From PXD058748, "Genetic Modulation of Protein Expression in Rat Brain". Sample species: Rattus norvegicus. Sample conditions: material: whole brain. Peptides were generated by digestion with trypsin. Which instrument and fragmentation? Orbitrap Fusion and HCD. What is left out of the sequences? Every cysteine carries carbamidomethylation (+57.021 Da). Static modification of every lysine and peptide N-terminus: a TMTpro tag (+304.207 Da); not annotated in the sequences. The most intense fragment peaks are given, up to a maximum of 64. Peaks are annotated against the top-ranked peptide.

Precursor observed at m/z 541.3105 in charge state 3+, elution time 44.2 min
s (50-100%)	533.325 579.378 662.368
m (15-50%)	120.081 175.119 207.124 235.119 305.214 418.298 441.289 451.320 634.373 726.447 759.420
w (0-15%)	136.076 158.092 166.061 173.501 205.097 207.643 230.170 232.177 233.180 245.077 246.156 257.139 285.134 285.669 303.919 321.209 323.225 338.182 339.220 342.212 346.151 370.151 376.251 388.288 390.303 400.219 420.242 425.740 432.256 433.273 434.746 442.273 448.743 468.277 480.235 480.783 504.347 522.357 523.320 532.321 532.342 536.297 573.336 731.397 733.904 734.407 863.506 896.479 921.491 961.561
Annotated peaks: 662.37 b3, 533.33 b2, 579.38 y3, 235.12 int. PH, 726.45 y4, 451.32 y1, 305.21 cleaved tag, 759.42 b4, 207.12 int. PH-28, 418.30 b1, 634.37 a3, 120.08 imm F, 448.74 b5^2, 522.36 y2, 432.26 y5^2, 390.30 a1, 285.13 int. HF, 245.08 int. DE, 480.78 y6^2, 257.14 int. HF-28, 863.51 y5, 896.48 b5, 205.10 int. FG, 504.35 y2-18, 536.30 y7-18^2
Rank 1: LDEPHFGAK - firm
Chemical formula: C62[13C]14H118N14[15N]4O20
Calculated mass: 1620.9121 Da
Intensity explained: 66%
Bond coverage: 8 of 8
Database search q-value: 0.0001
Protein: Protein phosphatase 1L (Ppm1l, A6J5N2)
Protein positions: 321-329
Protein's organism: Rattus norvegicus
Measured neutral mass: 1620.910 Da